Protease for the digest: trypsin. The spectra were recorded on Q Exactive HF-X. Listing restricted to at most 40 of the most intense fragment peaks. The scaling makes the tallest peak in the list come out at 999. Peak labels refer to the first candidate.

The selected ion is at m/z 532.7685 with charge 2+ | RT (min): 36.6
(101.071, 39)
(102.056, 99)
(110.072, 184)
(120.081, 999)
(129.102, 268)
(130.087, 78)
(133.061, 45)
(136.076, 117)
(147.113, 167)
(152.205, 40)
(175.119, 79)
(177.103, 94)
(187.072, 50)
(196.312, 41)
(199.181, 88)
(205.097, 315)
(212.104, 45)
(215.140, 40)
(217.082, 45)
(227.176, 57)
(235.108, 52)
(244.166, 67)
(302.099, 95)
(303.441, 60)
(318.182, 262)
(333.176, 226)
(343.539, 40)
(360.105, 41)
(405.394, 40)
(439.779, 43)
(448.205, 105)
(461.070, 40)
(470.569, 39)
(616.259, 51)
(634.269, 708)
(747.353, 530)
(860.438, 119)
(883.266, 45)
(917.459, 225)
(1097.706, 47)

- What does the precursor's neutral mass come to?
  Take the m/z, subtract 1.00728, multiply what remains by 2, and you get 1063.522 Da.

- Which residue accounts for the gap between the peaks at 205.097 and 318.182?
  Between the peaks lies a gap of 113.085, matching leucine or isoleucine (L/I), for which the residue mass is 113.084.

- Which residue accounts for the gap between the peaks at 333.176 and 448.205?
  The gap comes to 115.029. The residue that fits is aspartate (D), residue mass 115.027.

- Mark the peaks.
  y1 (147.113) | y3 (333.176) | y4 (448.205) | y6 (634.269) | y7 (747.353) | y8 (860.438) | y9 (917.459) | b2 (205.097) | b3 (318.182) | y1-H2O (129.102) | y1-NH3 (130.087) | y6-H2O (616.259) | a2 (177.103) | GE internal (187.072) | LL-CO internal (199.181) | LL internal (227.176) | GED internal (302.099) | Imm-E (102.056) | Imm-F (120.081)

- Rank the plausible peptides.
  FGLLGEDGEK (99%)

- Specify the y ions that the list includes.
  y1, y3, y4, y6, y7, y8 and y9.

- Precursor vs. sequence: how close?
  The calculated m/z equals 532.7666; accordingly, the error equals +3.6 ppm.

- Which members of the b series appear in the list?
  b2 and b3.

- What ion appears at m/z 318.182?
  For m/z 318.182, the assignment is b3: the first 3 residues (FGL), charge 1+.